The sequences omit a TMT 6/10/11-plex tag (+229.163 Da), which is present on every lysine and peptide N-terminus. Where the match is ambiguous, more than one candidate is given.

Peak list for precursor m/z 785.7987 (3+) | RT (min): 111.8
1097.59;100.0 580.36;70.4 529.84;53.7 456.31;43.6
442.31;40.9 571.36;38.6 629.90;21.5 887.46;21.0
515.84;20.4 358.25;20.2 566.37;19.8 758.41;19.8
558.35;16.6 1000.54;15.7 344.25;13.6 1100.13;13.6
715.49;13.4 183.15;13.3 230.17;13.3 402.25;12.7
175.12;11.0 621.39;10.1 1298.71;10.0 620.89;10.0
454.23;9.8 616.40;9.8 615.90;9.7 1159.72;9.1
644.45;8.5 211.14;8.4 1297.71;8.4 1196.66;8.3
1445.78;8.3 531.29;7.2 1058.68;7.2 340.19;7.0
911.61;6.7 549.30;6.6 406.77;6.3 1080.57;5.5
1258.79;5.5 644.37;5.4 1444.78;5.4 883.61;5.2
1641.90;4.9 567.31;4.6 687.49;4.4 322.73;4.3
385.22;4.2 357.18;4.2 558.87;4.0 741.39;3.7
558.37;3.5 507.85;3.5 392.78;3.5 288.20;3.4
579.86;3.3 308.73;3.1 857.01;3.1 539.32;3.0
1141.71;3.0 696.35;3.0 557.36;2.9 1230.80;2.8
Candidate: GKAPVFTVPLENIENLR
Certainty: very high
Modified residues: only the fixed ones
Elemental formula: C102[13C]8H181N25[15N]2O29
Theoretical neutral mass: 2354.3728 Da
Share of listed intensity explained: 79%
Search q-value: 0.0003
Neutral mass: 2354.374 Da
Order taken from the database: G1-K2
Identified fragments: y9 at 1097.59 | b7^2+ at 580.36 | b6^2+ at 529.84 | b5^2+ at 456.31 | b7-H2O^2+ at 571.36 | b8^2+ at 629.90 | y7 at 887.46 | b3^2+ at 358.25 | y6 at 758.41 | y8 at 1000.54 | b3 at 715.49 | int PL-CO at 183.15 | whole tag at 230.17 | y3 at 402.25 | y1 at 175.12 | b8-H2O^2+ isotope at 621.39 | y11 isotope at 1298.71 | b8-H2O^2+ at 620.89 | int PLEN at 454.23 | b7 at 1159.72 | b2 at 644.45 | int PL at 211.14 | y11 at 1297.71 | y10 at 1196.66 | y12 isotope at 1445.78 | y4 at 531.29 | b6 at 1058.68 | int PLE at 340.19 | b5 at 911.61 | y9^2+ at 549.30 | b4^2+ at 406.77 | y9-NH3 at 1080.57 | b8 at 1258.79 | y5 at 644.37 | y12 at 1444.78 | a5 at 883.61 | int PLENI at 567.31 | a3 at 687.49 | b2^2+ at 322.73 | y3-NH3 at 385.22 | int LEN at 357.18 | y6-NH3 at 741.39 | y2 at 288.20 | b7-H2O at 1141.71 | int PLENIE at 696.35 | a8 at 1230.80

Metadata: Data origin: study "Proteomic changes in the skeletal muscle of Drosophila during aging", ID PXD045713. The biological material was derived from Drosophila melanogaster. Conditions of this sample: run type: fraction series; strain: w1118; material: thorax (skeletal muscle), male; mixed conditions: age 1 week and 8 weeks; fraction: 4. The peptides come from proteins digested with trypsin. Data were collected with HCD fragmentation on Orbitrap Fusion.